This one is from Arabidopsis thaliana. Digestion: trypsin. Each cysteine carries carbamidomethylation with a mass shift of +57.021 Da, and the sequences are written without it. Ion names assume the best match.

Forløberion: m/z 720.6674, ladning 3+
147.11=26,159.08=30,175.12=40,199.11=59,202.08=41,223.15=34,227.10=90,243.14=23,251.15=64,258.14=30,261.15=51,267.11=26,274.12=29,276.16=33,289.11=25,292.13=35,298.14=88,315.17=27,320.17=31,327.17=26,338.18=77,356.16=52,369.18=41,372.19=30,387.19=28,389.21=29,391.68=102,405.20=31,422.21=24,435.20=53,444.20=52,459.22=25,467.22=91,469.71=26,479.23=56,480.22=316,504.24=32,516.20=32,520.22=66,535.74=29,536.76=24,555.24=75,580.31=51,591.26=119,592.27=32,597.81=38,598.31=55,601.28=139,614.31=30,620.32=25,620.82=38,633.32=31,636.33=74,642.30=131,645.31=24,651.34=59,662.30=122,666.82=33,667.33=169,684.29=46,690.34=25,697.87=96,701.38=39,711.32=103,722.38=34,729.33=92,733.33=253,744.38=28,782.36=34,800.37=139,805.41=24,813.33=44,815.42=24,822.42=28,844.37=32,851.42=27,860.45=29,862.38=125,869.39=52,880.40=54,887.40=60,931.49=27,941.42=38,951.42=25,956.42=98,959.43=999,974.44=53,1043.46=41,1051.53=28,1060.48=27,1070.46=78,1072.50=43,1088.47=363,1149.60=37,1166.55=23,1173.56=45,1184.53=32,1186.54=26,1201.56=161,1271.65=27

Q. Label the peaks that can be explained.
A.
mz,ion
147.11,y1 +K
276.16,y2 +E
405.20,y3 +E
520.22,y4 +D
591.26,y5 +A
662.30,y6 +A
733.33,y7 +A
862.38,y8 +E
959.43,y9 +P
480.22,y9²⁺
536.76,y10²⁺ +L
251.15,b2 +HL
422.21,b4 +GN
479.23,b5 +G
642.30,b6 +Y
729.33,b7 +S
800.37,b8 +A
887.40,b9 +S
444.20,b9²⁺
974.44,b10 +S
1088.47,b11 +N
1201.56,b12 +L
601.28,b12²⁺
258.14,y2-H2O
387.19,y3-H2O
844.37,y8-H2O
941.42,y9-H2O
711.32,b7-H2O
356.16,b7-H2O²⁺
782.36,b8-H2O
391.68,b8-H2O²⁺
869.39,b9-H2O
435.20,b9-H2O²⁺
956.42,b10-H2O
1070.46,b11-H2O
535.74,b11-H2O²⁺
1184.53,b12-NH3
592.27,b12-H2O²⁺
223.15,a2
614.31,a6
1060.48,a11
1173.56,a12
159.08,int(SA)
199.11,int(PE-CO)
202.08,int(SN)
227.10,int(PE)
289.11,int(SSN)
298.14,int(PEA)
315.17,int(SNL)
369.18,int(PEAA)
555.24,int(PEAAAD)

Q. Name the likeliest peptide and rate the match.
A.
- HLGNGYSASSNLPEAAADEEK	99%

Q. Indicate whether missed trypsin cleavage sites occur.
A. None.

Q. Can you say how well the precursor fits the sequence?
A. Taking 720.6662 as the calculated m/z, the error equals +1.7 ppm.

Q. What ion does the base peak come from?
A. At m/z 959.43 the ion is y9, which denotes the last 9 residues (PEAAADEEK), charge 1+.